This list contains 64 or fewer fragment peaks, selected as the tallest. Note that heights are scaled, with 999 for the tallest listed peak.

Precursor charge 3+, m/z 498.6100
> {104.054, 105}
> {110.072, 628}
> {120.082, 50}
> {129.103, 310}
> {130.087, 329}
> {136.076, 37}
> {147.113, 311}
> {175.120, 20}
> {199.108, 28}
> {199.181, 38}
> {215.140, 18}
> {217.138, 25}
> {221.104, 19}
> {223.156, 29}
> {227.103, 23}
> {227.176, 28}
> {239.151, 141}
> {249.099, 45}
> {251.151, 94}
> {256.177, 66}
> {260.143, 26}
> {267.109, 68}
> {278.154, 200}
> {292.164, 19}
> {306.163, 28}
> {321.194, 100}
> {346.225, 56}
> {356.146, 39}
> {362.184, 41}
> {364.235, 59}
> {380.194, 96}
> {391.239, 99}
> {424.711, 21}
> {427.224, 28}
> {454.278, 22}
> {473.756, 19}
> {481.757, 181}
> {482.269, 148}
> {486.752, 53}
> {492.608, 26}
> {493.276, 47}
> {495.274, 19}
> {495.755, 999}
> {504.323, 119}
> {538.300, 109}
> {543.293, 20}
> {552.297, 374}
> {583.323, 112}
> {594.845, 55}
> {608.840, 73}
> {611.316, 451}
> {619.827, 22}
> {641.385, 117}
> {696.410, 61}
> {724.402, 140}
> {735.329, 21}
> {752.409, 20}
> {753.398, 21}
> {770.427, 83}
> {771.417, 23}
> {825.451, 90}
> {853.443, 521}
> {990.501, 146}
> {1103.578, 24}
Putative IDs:
#1 VRPEEIEHLIMK | 99%
Theoretical neutral mass: 1492.8072 Da | Error: +0.7 ppm | Share of listed intensity explained: 91% | Bonds covered: 9 of 11 | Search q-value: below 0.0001 | Protein: PCI domain-containing protein (FUG_LOCUS562642, A0A2H3GXR5) | Observed mass: 1492.808 Da | Order not fixed by the main ion series: V1-R2, P3-E4
Interpreted peaks: y_1 (147.113), y_2 (278.154), y_3 (391.239), y_4 (504.323), y_5 (641.385), y_5++ (321.194), y_6 (770.427), y_10++ (619.827), b_2 (256.177), b_4 (482.269), b_5 (611.316), b_5++ (306.163), b_6 (724.402), b_7 (853.443), b_7++ (427.224), b_8 (990.501), b_8++ (495.755), b_9 (1103.578), b_9++ (552.297), b_10++ (608.840), y_1-H2O (129.103), y_1-NH3 (130.087), y_2-H2O (260.143), y_6-H2O (752.409), y_6-NH3 (753.398), b_2-NH3 (239.151), b_8-H2O++ (486.752), b_9-H2O++ (543.293), a_4 (454.278), a_5 (583.323), a_6 (696.410), a_7 (825.451), precursor-H2O+++ (492.608), int(PE-CO) (199.108), int(LI-CO) (199.181), int(HL-CO) (223.156), int(PE) (227.103), int(LI) (227.176), int(EH-H2O) (249.099), int(HL) (251.151), int(EH) (267.109), int(PEE) (356.146), int(IEH-H2O) (362.184), int(HLI) (364.235), int(IEH) (380.194), int(IEHL) (493.276), int(HLIM) (495.274), int(PEEIEH) (735.329), imm. M (104.054), imm. H (110.072)

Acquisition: The biological material was derived from Fusarium graminearum. The sample: extract: stress granule-enriched fraction. Digestion was done with trypsin. These spectra were measured on Q Exactive.